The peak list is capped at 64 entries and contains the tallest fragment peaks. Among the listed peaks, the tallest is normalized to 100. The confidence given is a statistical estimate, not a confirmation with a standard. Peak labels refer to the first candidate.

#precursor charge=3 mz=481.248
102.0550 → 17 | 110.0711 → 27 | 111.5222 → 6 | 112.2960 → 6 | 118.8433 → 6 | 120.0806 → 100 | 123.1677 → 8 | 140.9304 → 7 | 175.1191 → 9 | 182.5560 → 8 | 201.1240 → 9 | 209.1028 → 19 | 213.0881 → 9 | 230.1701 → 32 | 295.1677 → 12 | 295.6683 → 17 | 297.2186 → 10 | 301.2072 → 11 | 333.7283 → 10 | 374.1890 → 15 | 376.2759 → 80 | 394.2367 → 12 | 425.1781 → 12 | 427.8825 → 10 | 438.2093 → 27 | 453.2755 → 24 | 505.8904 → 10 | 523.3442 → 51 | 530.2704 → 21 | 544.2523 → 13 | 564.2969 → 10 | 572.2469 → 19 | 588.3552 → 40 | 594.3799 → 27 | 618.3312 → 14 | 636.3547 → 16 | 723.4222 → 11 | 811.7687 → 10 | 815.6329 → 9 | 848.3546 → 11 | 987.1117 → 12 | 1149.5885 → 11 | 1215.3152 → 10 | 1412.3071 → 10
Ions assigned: 376.2759 y1 | 523.3442 y2 | 594.3799 y3 | 723.4222 y4 | 209.1028 b2 | 425.1781 b4 | 572.2469 b5 | 848.3546 b7 | 544.2523 a5 | 102.0550 imm(E) | 110.0711 imm(H) | 120.0806 imm(F) | 230.1701 intact tag
Rank 1: AHTDFFEAFK(+229.16) (99%)
Elemental formula: C66[13C]4H97N14[15N]O18
Calculated mass: 1440.7241 Da
Cleavages seen: 7 of 9
Protein match: COP9 signalosome complex subunit 2 (COPS2, A0ABI7YCT4)
Position in protein: 219-228
Species: Felis catus
Order taken from the database: A1-H2, T3-D4

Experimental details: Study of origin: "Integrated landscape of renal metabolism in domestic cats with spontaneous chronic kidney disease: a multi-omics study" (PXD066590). Species: Felis catus. Experimental condition: material: kidney medulla. Enzyme used for proteolysis: trypsin. The data come from Orbitrap Fusion Lumos.